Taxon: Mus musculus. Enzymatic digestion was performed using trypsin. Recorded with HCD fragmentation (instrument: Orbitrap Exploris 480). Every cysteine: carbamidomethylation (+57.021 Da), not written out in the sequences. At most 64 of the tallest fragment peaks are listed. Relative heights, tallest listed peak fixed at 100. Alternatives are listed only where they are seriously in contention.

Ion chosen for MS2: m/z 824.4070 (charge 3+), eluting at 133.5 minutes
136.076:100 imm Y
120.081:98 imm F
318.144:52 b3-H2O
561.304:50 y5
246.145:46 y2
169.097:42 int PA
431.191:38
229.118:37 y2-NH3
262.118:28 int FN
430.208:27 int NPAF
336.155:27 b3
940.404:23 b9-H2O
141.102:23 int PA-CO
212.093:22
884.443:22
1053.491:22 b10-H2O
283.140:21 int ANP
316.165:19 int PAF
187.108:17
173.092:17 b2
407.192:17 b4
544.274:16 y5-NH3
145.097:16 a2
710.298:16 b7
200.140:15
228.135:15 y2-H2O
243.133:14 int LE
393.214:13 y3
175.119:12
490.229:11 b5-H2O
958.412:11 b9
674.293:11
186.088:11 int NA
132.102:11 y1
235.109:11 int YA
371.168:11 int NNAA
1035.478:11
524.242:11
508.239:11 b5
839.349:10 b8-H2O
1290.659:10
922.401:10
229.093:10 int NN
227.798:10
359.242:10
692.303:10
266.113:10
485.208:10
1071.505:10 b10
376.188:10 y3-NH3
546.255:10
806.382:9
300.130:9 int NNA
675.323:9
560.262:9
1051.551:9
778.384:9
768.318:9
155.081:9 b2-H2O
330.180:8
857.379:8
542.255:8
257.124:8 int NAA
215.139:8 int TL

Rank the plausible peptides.
ATYATSDFTLLELNNAANPAFNL
Certainty: 0.99

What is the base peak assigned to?
The identity of the m/z 136.076 peak is imm Y: the immonium ion of tyrosine.